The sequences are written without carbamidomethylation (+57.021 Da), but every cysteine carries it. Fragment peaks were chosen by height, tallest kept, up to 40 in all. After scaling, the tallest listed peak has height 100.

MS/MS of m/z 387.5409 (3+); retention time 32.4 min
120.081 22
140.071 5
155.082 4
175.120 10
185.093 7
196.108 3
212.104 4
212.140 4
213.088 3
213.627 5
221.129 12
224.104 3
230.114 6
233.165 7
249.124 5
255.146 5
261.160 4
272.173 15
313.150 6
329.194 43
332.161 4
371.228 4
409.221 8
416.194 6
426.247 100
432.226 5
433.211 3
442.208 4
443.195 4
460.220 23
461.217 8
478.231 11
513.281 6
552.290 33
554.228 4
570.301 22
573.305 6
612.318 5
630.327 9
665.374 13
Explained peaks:
175.120 → y1
272.173 → y2
329.194 → y3
426.247 → y4
213.627 → y4^2+
513.281 → y5
570.301 → y6
230.114 → b2
478.231 → b4
255.146 → y2-NH3
409.221 → y4-NH3
552.290 → y6-H2O
665.374 → y7-H2O
212.104 → b2-H2O
213.088 → b2-NH3
313.150 → b3-H2O
460.220 → b4-H2O
573.305 → b5-H2O
630.327 → b6-H2O
155.082 → internal PG
185.093 → internal SP
221.129 → internal TF-CO
233.165 → internal FL-CO
249.124 → internal TF
261.160 → internal FL
120.081 → immonium F
Matches:
  QTTFLGSPGPR (99%)
Mods: none
Molecular formula: C51H81N15O16
Monoisotopic mass: 1159.5986 Da
Intensity explained: 86%
Backbone bonds with an ion: 8 of 10
Source protein: Oxysterol-binding protein-related protein 5 (OSBPL5, Q9H0X9)
Residues: 741-751
Protein's organism: Homo sapiens
Measured neutral mass: 1159.601 Da
Order taken from the database: Q1-T2, T3-F4

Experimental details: Sample source (organism): Homo sapiens. The digestion used trypsin. Fragmented by HCD.